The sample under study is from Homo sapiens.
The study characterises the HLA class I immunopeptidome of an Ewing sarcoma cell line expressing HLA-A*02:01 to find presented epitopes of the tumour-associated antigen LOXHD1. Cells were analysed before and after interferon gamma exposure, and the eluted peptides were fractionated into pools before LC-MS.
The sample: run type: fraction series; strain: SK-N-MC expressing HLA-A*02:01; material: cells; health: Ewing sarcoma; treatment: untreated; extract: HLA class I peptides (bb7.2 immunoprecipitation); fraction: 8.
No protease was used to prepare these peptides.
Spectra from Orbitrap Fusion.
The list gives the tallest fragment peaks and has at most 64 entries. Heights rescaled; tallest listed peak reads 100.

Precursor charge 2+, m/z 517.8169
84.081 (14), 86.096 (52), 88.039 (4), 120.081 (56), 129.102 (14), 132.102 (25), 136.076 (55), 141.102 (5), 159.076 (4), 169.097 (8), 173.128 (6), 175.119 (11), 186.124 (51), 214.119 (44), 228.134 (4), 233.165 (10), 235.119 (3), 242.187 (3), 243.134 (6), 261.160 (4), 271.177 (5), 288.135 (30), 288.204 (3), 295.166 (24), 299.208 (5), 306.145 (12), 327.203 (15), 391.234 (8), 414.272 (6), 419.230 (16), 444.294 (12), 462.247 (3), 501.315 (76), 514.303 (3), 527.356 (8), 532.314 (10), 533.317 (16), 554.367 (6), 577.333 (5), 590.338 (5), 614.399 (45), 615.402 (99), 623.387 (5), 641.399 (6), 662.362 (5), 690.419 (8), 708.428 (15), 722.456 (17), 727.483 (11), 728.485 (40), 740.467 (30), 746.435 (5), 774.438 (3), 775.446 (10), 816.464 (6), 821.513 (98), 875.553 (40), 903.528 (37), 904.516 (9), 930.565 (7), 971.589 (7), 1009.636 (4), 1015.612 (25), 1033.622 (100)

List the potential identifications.
NVIKVSVYL (0.99)

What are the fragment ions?
132.102 [y1], 295.166 [y2], 708.428 [y6], 821.513 [y7], 214.119 [b2], 327.203 [b3], 554.367 [b5], 641.399 [b6], 740.467 [b7], 903.528 [b8], 690.419 [y6-18], 623.387 [b6-18], 722.456 [b7-18], 186.124 [a2], 299.208 [a3], 414.272 [int KVSV], 84.081 [immonium K-17], 86.096 [immonium L/I], 136.076 [immonium Y]

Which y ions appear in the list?
y1, y2, y6 and y7.

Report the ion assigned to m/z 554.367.
m/z 554.367 represents b5, namely the first 5 residues (NVIKV), charge 1+.

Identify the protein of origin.
COP9 signalosome complex subunit 1 (GPS1, Q13098), residues 204 to 212.

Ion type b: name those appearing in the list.
b2, b3, b5, b6, b7 and b8.